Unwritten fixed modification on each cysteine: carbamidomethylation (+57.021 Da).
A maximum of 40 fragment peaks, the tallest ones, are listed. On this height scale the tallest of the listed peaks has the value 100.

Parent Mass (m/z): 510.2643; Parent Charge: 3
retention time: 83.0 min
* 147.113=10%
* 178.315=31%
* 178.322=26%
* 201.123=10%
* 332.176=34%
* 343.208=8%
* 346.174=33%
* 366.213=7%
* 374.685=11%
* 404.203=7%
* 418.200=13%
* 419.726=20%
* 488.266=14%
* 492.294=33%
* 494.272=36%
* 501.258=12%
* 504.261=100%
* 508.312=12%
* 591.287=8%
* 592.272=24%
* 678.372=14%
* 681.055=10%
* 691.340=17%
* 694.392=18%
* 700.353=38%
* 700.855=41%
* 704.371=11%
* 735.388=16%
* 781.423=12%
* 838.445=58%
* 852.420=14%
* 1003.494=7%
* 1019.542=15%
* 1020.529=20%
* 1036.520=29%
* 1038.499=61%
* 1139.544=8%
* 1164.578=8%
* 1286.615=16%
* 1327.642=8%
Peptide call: KGYQDVGSWTFLK
Confidence: 0.99
Theoretical neutral mass: 1527.7722 Da; Share of listed intensity explained: 74%; Backbone bonds with an ion: 11 of 12; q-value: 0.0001; Observed mass: 1527.771 Da
Labelled peaks: 147.113 [y1] | 346.174 [b6^2] | 366.213 [c3] | 374.685 [b7^2] | 418.200 [b8^2] | 419.726 [y7^2] | 492.294 [z4] | 494.272 [c4] | 504.261 [prec-H2O^3] | 508.312 [y4] | 592.272 [b5] | 678.372 [z5] | 691.340 [b6] | 694.392 [y5] | 700.353 [c12^2] | 700.855 [c12^2 M+1] | 781.423 [y6] | 838.445 [y7] | 852.420 [c8] | 1036.520 [z9] | 1038.499 [c9] | 1139.544 [c10] | 1164.578 [z10] | 1286.615 [c11] | 1327.642 [z11]

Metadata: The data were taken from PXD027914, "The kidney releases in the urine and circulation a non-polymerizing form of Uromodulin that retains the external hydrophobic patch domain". Conditions of this sample: organism: Homo sapiens; method: Orbitrap Fusion Lumos, trypsin digest, EThcD. The proteins underwent trypsin digestion. Fragment ions were generated by EThcD.